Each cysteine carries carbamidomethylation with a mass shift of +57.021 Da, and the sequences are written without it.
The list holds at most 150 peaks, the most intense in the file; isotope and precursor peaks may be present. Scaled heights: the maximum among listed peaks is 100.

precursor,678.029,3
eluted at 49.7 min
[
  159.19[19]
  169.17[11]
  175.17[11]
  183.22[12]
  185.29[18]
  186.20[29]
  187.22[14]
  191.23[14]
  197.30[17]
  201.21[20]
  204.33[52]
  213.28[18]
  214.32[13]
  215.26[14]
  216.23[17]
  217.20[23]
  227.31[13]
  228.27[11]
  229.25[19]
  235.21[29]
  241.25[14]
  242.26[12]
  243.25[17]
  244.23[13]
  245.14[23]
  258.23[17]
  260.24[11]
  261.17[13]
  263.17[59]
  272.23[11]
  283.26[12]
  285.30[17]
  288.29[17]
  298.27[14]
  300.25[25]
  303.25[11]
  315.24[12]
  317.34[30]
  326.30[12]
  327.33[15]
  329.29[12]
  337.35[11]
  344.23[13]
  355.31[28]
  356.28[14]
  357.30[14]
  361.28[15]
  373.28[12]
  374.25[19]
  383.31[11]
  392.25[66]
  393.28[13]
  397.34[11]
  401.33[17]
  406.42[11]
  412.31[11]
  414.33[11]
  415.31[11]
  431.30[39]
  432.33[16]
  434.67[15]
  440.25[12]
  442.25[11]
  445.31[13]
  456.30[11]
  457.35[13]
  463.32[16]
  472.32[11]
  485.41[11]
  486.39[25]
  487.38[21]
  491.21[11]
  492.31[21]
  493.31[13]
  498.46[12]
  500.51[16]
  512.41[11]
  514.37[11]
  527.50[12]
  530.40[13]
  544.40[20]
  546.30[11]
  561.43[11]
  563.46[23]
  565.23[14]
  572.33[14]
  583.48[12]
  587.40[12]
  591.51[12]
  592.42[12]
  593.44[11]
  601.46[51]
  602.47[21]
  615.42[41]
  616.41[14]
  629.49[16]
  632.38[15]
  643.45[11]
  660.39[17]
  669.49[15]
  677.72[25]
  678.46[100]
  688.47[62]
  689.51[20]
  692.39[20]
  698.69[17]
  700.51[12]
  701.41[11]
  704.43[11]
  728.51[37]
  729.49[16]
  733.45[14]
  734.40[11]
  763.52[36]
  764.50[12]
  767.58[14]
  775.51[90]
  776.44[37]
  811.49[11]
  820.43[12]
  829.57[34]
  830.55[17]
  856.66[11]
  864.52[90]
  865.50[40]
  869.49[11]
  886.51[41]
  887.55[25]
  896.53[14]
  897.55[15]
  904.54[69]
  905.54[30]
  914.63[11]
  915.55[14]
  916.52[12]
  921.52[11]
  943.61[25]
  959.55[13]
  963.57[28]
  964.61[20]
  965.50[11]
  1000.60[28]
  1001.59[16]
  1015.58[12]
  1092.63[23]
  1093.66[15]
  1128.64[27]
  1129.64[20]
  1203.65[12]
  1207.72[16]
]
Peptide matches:
- KLIMELTGGGQESSGLNLGK, 0.99
Modified residues: none | Chemical formula: C86H150N24O30S | Calculated mass: 2031.0670 Da | Bond coverage: 15 of 19 | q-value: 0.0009 | From protein: Myozenin-1 (MYOZ1, Q9NP98) | Protein's organism: Homo sapiens
Assignments:
| m/z | ion |
|---|---|
| 204.33 | y(2) |
| 317.34 | y(3) |
| 431.30 | y(4) |
| 544.40 | y(5) |
| 601.46 | y(6) |
| 688.47 | y(7) |
| 775.51 | y(8) |
| 904.54 | y(9) |
| 1203.65 | y(13) |
| 355.31 | b(3) |
| 486.39 | b(4) |
| 615.42 | b(5) |
| 728.51 | b(6) |
| 829.57 | b(7) |
| 886.51 | b(8) |
| 1000.60 | b(10) |
| 1128.64 | b(11) |
| 629.49 | b(12) 2+ |
| 186.20 | y(2)-H2O |
| 300.25 | y(3)-NH3 |
| 414.33 | y(4)-NH3 |
| 337.35 | b(3)-H2O |
| 811.49 | b(7)-H2O |
| 327.33 | a(3) |
| 943.61 | b(9) or b(19) 2+ |
| 432.33 | y(4) 13C |
| 616.41 | b(5) 13C |
| 689.51 | y(7) 13C |
| 729.49 | b(6) 13C |
| 776.44 | y(8) 13C |
| 830.55 | b(7) 13C |
| 905.54 | y(9) 13C |
| 1001.59 | b(10) 13C |
| 1129.64 | b(11) 13C |

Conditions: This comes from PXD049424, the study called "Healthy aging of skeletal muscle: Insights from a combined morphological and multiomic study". The specimen is from Homo sapiens. Sample details: material: skeletal muscle biopsy; clinical group: healthy (no neuromuscular disorder); extract: whole tissue protein lysate, tryptic digest. Digestion of the proteins employed trypsin. MS2 spectra: HCD, acquired on Orbitrap Fusion Lumos. MS2 resolution: low (0.5 m/z tolerance).